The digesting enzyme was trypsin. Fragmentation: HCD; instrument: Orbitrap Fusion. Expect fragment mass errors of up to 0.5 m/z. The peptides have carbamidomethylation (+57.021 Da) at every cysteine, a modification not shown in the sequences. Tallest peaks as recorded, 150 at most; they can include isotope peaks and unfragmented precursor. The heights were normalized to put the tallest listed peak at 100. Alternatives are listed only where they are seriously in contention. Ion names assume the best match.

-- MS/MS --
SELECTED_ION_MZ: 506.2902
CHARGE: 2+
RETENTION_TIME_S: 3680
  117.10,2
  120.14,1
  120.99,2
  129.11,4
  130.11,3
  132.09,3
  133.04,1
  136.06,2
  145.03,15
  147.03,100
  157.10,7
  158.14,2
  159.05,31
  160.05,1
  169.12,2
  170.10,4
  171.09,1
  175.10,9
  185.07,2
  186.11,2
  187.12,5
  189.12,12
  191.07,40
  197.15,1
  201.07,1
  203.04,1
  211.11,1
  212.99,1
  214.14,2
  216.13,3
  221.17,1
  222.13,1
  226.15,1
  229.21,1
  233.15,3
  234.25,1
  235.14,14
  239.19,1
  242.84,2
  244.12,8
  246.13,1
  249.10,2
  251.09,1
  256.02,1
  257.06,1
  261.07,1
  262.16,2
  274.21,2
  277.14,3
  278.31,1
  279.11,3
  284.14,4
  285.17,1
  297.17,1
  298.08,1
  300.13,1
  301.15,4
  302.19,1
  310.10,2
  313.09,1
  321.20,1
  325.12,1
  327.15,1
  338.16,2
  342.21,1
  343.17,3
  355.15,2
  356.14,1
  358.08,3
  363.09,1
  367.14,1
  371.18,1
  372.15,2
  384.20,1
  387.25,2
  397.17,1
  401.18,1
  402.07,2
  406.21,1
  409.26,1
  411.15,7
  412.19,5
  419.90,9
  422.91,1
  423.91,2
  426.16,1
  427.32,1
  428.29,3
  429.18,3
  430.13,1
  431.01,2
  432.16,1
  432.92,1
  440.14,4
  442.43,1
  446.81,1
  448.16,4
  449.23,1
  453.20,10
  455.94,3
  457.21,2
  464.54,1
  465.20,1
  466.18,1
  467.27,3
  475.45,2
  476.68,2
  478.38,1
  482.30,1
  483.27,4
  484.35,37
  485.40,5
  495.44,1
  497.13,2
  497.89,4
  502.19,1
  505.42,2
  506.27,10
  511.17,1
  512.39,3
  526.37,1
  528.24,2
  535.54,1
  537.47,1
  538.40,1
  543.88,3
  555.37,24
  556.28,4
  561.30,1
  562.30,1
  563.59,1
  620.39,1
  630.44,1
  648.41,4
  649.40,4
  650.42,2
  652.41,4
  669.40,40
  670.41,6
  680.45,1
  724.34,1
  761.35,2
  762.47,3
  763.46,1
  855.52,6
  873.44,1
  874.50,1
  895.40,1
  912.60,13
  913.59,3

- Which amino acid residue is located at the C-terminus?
  R, arginine.

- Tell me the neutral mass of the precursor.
  Applying (m/z − 1.00728) × 2 yields 1010.566 Da.

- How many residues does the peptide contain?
  Number of residues: 9.

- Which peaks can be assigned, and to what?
  175.10 [y1]; 484.35 [y4]; 555.37 [y5]; 669.40 [y6]; 855.52 [y7]; 428.29 [y7++]; 912.60 [y8]; 343.17 [b3]; 457.21 [b4]; 467.27 [y4-NH3]; 652.41 [y6-NH3]; 440.14 [b4-NH3]; 129.11 [a2]; 159.05 [imm. W]; 485.40 [y4 iso1]; 556.28 [y5 iso1]; 670.41 [y6 iso1]; 913.59 [y8 iso1]

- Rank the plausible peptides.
  VGWNAPLVR 99%